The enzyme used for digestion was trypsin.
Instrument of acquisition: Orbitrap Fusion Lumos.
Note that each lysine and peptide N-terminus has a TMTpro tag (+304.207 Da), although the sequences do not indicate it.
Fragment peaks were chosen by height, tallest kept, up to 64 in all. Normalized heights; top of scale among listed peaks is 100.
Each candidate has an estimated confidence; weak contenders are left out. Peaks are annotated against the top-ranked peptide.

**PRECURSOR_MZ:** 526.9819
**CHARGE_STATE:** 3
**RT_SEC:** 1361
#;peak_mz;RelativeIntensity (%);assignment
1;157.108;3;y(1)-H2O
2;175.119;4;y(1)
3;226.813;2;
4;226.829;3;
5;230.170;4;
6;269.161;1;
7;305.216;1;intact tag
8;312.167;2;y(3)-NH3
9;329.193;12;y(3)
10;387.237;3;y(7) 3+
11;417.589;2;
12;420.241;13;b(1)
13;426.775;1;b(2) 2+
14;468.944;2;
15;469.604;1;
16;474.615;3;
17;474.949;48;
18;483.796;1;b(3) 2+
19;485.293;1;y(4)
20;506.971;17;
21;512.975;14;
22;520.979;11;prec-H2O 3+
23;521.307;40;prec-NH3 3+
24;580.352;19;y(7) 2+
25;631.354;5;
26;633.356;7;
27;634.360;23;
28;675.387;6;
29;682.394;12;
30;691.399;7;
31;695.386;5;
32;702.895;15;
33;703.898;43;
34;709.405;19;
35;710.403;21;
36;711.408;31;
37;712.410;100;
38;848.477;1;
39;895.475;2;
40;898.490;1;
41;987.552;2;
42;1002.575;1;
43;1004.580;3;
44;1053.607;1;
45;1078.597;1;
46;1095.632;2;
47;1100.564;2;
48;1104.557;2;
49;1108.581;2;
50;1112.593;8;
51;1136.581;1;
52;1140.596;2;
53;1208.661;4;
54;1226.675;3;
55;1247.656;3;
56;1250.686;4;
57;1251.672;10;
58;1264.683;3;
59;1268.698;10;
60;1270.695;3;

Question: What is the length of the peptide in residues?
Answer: It has 8 residues.

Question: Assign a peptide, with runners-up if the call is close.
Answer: {"DKNQRPGR": "99%"}